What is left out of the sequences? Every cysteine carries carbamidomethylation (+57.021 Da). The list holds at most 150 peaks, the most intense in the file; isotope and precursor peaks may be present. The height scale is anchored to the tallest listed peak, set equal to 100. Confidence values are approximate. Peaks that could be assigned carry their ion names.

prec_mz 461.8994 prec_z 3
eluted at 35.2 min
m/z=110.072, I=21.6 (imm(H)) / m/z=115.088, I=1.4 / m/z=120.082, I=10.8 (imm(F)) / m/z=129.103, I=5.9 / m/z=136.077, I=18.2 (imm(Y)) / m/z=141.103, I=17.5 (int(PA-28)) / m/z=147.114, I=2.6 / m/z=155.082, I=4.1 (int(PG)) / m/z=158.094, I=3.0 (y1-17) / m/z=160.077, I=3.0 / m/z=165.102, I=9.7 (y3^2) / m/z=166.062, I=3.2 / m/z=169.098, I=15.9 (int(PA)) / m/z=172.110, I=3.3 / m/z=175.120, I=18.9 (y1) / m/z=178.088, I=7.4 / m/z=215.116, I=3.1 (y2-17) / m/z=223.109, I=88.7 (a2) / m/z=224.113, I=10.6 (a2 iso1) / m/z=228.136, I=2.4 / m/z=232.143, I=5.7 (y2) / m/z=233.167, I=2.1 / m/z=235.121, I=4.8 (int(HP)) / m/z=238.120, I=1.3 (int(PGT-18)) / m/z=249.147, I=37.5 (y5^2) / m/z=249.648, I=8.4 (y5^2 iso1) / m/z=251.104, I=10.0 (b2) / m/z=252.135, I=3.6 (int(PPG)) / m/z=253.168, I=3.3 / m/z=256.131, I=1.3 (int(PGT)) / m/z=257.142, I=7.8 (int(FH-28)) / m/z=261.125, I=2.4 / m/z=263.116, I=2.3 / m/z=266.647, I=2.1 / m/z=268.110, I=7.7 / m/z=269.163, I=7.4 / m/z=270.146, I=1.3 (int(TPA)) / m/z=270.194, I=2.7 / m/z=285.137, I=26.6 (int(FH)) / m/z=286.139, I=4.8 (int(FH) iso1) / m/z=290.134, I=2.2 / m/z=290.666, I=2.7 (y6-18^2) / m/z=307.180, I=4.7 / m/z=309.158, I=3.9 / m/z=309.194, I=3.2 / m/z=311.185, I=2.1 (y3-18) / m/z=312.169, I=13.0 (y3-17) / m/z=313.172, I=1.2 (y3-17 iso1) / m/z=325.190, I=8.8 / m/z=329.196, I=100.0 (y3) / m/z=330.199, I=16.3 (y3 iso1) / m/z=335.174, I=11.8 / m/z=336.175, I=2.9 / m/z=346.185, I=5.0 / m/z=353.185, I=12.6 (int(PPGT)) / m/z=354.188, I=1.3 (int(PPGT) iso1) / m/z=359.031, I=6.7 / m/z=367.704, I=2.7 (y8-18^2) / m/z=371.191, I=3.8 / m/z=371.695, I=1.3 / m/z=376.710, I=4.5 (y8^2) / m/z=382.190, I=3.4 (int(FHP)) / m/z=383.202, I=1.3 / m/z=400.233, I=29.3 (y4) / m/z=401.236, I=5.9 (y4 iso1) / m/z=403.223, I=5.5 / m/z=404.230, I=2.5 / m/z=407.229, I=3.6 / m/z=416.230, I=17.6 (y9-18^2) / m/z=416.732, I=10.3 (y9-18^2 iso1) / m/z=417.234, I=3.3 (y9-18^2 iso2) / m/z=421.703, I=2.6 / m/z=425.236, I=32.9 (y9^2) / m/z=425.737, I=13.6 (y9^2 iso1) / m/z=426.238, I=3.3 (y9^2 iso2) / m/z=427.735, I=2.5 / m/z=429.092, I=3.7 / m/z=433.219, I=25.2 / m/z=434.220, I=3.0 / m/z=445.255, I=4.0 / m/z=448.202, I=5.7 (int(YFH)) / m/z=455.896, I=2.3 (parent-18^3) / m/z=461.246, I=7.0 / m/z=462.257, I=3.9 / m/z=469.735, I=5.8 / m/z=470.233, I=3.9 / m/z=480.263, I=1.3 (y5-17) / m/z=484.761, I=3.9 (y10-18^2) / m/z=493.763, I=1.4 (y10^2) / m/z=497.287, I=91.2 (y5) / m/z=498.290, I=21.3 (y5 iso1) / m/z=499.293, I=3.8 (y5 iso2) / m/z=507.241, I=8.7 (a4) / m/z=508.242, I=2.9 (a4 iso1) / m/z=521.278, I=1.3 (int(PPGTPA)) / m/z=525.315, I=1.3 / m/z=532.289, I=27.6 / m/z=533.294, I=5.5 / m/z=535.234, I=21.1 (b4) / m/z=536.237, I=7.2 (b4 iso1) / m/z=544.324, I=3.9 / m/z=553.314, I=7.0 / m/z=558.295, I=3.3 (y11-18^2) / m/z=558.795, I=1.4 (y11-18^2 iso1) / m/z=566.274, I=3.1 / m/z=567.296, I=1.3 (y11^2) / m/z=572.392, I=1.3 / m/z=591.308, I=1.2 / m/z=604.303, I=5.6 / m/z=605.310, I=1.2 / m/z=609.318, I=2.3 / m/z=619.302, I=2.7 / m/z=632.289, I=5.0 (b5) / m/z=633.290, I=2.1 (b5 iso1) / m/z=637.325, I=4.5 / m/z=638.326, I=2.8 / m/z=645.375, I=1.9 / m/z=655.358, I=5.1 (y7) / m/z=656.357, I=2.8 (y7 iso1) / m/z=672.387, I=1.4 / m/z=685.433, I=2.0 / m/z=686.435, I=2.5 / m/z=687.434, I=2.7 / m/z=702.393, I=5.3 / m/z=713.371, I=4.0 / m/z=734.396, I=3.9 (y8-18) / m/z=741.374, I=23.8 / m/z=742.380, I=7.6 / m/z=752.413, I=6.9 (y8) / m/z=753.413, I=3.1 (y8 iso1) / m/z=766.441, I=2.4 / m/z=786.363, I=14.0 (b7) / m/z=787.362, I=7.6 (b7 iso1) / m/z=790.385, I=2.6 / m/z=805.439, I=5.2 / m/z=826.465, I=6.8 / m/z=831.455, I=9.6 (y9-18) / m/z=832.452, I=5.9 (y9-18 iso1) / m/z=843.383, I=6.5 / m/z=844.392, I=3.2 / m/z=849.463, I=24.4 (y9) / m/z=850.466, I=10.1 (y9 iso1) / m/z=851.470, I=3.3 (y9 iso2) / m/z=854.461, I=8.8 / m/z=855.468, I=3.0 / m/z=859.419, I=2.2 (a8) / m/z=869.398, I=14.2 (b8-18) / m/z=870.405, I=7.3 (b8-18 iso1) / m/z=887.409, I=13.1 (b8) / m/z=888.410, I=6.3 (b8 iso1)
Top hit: SYFHPPGTPAPGR (confidence 0.99)
Theoretical neutral mass: 1382.6731 Da | Precursor error: +2.3 ppm | Explained intensity: 73% | Source protein: Interleukin-17 receptor C (IL17RC, Q8NAC3) | Precursor neutral mass: 1382.676 Da | Stretches of unproven order: S1-Y2

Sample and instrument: The sample comes from Homo sapiens. Fragmentation used: HCD.